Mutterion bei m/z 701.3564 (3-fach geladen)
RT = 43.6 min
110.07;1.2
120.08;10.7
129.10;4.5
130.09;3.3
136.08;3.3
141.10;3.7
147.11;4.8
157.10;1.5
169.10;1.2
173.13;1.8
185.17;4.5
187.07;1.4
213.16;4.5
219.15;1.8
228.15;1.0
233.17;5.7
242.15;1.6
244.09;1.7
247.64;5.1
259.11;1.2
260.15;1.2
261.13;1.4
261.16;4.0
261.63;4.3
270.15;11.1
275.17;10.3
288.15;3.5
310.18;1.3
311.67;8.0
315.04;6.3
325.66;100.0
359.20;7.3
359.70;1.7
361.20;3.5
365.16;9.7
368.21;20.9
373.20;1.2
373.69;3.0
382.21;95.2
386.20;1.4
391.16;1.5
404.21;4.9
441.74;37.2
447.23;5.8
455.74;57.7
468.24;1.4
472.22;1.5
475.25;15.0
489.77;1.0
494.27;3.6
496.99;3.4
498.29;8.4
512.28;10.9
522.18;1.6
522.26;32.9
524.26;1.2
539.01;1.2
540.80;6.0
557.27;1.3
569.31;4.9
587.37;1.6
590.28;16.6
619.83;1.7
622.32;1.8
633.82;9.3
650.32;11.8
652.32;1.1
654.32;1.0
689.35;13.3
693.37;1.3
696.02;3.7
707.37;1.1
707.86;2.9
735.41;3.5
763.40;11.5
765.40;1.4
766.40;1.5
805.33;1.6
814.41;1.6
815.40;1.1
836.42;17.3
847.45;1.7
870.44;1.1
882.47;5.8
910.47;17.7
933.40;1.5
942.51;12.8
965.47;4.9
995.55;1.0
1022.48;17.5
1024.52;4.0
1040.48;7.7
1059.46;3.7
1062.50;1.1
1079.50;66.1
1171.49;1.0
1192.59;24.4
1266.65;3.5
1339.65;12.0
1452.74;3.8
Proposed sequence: RMPHQLFIGGEFVDAEGAK
ID confidence: 99%
Theoretical neutral mass: 2101.0415 Da
Intensity explained: 75%
Bonds covered: 15 of 18
Measured neutral mass: 2101.047 Da
Stretches of unproven order: R1-M2, P3-H4, G17-A18
Peak assignments:
immonium H: 110.07
immonium F: 120.08
y1-18: 129.10
y1-17: 130.09
y1: 147.11
internal GE: 187.07
internal LF-28: 233.17
internal QL: 242.15
internal GGE: 244.09
a2: 260.15
internal LF: 261.16
b4^2: 261.63
y3: 275.17
b2: 288.15
b5^2: 325.66
b6-18^2: 373.20
b6-17^2: 373.69
b6^2: 382.21
y4-18: 386.20
internal GGEF: 391.16
y4: 404.21
b7-17^2: 447.23
b7^2: 455.74
y5: 475.25
a4: 494.27
b8^2: 512.28
b4: 522.26
b9^2: 540.80
b10^2: 569.31
y6: 590.28
a5: 622.32
b11^2: 633.82
b5: 650.32
y7: 689.35
a6: 735.41
b6: 763.40
b14^2: 814.41
y8: 836.42
a7: 882.47
b7: 910.47
y9: 965.47
y10: 1022.48
y11: 1079.50
y12: 1192.59
b11: 1266.65
y13: 1339.65
y14: 1452.74

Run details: The sample is from Homo sapiens. Ion dissociation was performed by HCD.